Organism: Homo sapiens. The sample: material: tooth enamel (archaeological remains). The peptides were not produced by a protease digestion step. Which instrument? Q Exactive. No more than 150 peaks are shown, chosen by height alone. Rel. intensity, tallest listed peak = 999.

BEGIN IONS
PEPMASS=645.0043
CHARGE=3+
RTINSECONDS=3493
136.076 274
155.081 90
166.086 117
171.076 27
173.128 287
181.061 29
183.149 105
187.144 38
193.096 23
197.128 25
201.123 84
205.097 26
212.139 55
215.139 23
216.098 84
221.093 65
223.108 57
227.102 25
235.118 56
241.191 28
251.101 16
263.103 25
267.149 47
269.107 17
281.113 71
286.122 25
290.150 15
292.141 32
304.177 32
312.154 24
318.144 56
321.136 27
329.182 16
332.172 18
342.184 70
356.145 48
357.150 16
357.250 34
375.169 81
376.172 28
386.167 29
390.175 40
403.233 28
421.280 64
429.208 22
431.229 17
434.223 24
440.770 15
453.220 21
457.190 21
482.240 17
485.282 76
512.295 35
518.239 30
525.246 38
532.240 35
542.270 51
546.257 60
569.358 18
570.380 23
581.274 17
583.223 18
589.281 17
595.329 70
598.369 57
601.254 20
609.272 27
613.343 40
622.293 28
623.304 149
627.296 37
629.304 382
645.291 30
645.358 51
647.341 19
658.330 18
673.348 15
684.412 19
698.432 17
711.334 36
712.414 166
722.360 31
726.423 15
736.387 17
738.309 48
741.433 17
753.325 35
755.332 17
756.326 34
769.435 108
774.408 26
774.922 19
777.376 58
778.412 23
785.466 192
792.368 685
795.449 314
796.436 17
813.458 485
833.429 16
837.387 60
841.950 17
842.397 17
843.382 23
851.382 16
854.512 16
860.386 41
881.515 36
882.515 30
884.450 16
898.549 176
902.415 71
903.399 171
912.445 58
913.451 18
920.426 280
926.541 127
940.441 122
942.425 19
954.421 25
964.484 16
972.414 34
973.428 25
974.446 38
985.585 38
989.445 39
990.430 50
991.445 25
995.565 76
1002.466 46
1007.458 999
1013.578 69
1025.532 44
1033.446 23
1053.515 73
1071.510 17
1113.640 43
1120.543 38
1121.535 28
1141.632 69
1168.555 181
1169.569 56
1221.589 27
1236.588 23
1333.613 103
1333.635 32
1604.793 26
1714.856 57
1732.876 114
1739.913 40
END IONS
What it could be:
- SLQRLNTLSQYSRYGF | high, 99%
PTMs: none
Calculated mass: 1931.9854 Da
Precursor error: +3.0 ppm
Intensity explained: 61%
Protein's organism: Homo sapiens
Residues whose order the peaks leave open: S1-L2
Fragment assignments:
ion	m/z
imm Y	136.076
y(1)	166.086
a(2)	173.128
int. TL-CO	187.144
int. YG-CO	193.096
int. TL-H2O	197.128
b(2)	201.123
y(2)-H2O	205.097
int. TL	215.139
int. NT	216.098
int. YG	221.093
y(2)	223.108
int. YS	251.101
b(3)-NH3	312.154
b(3)	329.182
y(3)	386.167
b(4)	485.282
int. QRLN	512.295
y(4)-NH3	525.246
y(4)	542.270
b(5)	598.369
y(5)	629.304
a(6)	684.412
b(6)	712.414
a(7)	785.466
y(6)	792.368
b(7)-H2O	795.449
b(7)-NH3	796.436
b(7)	813.458
a(8)	898.549
y(7)-H2O	902.415
y(7)-NH3	903.399
y(7)	920.426
b(8)	926.541
a(9)	985.585
y(8)-H2O	989.445
y(8)-NH3	990.430
b(9)-H2O	995.565
y(8)	1007.458
b(9)	1013.578
a(10)	1113.640
y(9)	1120.543
b(10)	1141.632
y(10)	1221.589
y(14)-H2O	1714.856
y(14)	1732.876